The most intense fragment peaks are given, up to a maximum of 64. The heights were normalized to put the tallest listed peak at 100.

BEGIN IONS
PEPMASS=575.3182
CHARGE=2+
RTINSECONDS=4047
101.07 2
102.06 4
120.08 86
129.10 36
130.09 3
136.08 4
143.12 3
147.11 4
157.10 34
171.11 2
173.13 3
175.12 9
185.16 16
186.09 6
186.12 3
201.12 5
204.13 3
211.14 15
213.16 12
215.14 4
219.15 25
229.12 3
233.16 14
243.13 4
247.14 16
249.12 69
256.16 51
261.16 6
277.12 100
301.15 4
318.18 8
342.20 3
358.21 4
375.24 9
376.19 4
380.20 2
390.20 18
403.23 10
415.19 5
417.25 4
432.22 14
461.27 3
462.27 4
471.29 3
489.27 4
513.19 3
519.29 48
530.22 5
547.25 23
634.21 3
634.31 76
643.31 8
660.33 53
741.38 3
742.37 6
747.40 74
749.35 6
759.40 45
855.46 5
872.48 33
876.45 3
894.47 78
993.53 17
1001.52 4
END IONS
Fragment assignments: 175.12 = y1 | 375.24 = y3 | 462.27 = y4 | 519.29 = y5 | 634.31 = y6 | 747.40 = y7 | 894.47 = y8 | 993.53 = y9 | 157.10 = b2 | 256.16 = b3 | 403.23 = b4 | 358.21 = y3-NH3 | 129.10 = a2 | 173.13 = int(TV-CO) | 201.12 = int(TV) | 219.15 = int(VF-CO) | 229.12 = int(ID) | 233.16 = int(FI-CO) | 247.14 = int(VF) | 261.16 = int(FI) | 376.19 = int(FID) | 120.08 = F immonium
Leading candidate: GVVFIDGSTVR [0.99]
Mods: none | Calculated mass: 1148.6190 Da | Share of listed intensity explained: 54% | From protein: EF-hand domain-containing protein (AXG93_1027s1020, A0A176W318) | Location: 2-12 | Species: Marchantia polymorpha | Residues the ladder does not order: G1-V2, T9-V10
Probably mixed in: FEIVLDNNGK/2 at m/z 574.80, with 147.11 = y1 | 204.13 = y2 | 277.12 = b2 | 318.18 = y3 | 390.20 = b3 | 432.22 = y4 | 489.27 = b4 | 547.25 = y5 | 660.33 = y6 | 759.40 = y7 | 872.48 = y8

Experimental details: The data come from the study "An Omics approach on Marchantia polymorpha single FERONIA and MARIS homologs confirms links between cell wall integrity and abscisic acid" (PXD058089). Species: Marchantia polymorpha. Sample details: run type: fraction series; material: thallus with rhizoids; pooled conditions: Tak-1, Tak-2, Mpfer-1, Mpmri-1; extract: strong cation exchange fractionation; fraction: SCX fraction 6. Proteins were proteolysed with trypsin. Instrument used: Q Exactive Plus. Fragmentation used: HCD.